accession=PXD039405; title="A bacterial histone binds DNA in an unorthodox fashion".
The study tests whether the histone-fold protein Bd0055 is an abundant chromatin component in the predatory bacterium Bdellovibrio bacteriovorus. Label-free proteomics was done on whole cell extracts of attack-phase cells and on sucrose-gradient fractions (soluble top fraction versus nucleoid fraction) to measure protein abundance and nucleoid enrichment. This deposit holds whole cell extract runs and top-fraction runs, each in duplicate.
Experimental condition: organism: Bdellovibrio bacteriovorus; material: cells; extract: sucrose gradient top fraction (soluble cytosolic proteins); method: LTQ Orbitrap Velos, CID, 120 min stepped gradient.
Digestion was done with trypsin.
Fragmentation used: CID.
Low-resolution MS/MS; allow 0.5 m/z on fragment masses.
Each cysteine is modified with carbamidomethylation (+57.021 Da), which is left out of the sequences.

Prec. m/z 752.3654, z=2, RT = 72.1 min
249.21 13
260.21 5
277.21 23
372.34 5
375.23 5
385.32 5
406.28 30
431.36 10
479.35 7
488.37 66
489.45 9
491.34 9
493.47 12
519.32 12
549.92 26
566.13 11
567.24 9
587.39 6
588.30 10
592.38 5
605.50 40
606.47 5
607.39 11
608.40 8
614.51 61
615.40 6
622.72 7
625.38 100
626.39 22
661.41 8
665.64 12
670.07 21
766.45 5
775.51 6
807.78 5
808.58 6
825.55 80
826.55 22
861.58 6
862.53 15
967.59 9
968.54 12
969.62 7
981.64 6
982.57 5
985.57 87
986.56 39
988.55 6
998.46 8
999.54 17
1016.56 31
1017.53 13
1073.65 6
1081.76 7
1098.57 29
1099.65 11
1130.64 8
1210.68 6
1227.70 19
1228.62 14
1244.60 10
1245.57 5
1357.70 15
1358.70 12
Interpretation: FEELCSIHGGNLK
P(correct): 99%
PTMs: only the fixed ones
Formula: C65H102N18O21S
Error: -1.7 ppm
Backbone bonds with an ion: 11 of 12
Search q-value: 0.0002
Protein match: thymidine phosphorylase (B9G79_00445, A0A1Z3N3V4)
Peak annotations:
249.21 a2
277.21 b2
406.28 b3
431.36 y4
488.37 y5
489.45 y5 isotope
491.34 a4
493.47 y9++
519.32 b4
549.92 y10++
605.50 y11-H2O++
607.39 y6-H2O
614.51 y11++
625.38 y6
626.39 y6 isotope
661.41 b5-H2O
670.07 y12-H2O++
766.45 b6
808.58 y8-NH3
825.55 y8
826.55 y8 isotope
861.58 b7-H2O
967.59 y9-H2O
968.54 y9-NH3
969.62 y9-NH3 isotope
985.57 y9
986.56 y9 isotope
988.55 a8
998.46 b8-H2O
1016.56 b8
1017.53 b8 isotope
1073.65 b9
1081.76 y10-NH3
1098.57 y10
1099.65 y10 isotope
1130.64 b10
1210.68 y11-NH3
1227.70 y11
1228.62 y11 isotope
1244.60 b11
1245.57 b11 isotope
1357.70 b12
1358.70 b12 isotope